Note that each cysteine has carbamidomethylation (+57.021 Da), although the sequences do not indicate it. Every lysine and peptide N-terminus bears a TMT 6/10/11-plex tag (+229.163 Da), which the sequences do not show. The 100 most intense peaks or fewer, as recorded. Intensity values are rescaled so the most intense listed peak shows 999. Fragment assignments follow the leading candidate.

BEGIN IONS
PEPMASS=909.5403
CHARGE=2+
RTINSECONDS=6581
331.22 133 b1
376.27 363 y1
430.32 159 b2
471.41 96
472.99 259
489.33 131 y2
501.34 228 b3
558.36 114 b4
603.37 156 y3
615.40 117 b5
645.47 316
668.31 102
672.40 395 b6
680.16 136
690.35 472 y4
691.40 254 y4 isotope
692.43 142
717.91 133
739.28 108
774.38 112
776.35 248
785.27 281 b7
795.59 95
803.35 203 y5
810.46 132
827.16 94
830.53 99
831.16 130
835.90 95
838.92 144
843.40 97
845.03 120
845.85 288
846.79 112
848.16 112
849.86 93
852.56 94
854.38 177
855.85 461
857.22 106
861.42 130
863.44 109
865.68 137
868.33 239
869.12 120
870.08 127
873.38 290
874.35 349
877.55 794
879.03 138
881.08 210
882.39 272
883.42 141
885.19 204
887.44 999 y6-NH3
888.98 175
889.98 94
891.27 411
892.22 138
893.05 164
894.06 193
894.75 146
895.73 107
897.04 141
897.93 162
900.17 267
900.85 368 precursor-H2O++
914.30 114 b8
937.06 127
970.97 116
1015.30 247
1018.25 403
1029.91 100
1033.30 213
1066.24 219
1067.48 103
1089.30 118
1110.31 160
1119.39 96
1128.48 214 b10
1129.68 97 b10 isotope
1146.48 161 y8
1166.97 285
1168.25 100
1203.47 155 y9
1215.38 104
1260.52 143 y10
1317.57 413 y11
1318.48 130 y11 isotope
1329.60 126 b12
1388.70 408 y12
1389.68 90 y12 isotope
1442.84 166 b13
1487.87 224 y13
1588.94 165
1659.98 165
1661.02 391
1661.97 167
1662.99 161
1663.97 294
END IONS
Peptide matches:
#1 TVAGGGLETISNLK	almost certain
PTMs: only the fixed ones
Formula: C74[13C]8H142N18[15N]2O25
Theoretical neutral mass: 1817.0664 Da
Precursor error: -0.2 ppm
Source protein: Cytoplasmic dynein 2 heavy chain 1 (DYNC2H1, Q8NCM8)
Location: 999-1012

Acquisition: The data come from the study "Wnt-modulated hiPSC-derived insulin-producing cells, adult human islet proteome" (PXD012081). Species sampled: Homo sapiens. Recorded for this sample: run type: fraction series; material: hiPSC-derived pancreatic endocrine cells and adult pancreatic islets (mixed in TMT pool); extract: basic pH reversed-phase peptide fraction. Proteolysis was carried out with trypsin. The spectra come from Orbitrap Fusion, and fragmentation was by CID. Expect fragment mass errors of up to 0.5 m/z.